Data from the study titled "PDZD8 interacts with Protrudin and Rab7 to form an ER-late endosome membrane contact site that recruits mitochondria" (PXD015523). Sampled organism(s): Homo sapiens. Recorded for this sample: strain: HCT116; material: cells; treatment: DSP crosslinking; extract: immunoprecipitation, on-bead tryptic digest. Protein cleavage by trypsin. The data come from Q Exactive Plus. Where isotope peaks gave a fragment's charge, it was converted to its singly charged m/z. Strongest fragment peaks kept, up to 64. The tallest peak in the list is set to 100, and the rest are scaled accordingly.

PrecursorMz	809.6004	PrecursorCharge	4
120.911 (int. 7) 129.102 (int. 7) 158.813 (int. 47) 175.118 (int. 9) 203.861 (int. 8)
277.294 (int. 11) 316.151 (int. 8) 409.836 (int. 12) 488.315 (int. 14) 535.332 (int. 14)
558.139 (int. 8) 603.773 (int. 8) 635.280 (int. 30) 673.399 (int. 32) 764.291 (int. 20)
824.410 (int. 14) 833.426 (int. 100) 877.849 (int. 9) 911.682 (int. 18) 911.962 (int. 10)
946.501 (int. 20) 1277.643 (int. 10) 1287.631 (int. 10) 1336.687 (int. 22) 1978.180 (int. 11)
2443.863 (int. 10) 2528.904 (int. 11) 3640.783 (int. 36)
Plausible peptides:
1. NITHLQHC[Carbamidomethyl]TC[Carbamidomethyl]VDDC[Carbamidomethyl]SSSNC[Carbamidomethyl]LC[Carbamidomethyl]GQLSIR [tentative]
Peak assignments: [(175.118, "y1"), (488.315, "y4"), (673.399, "y6"), (833.426, "y7"), (877.849, "b14++"), (946.501, "y8")]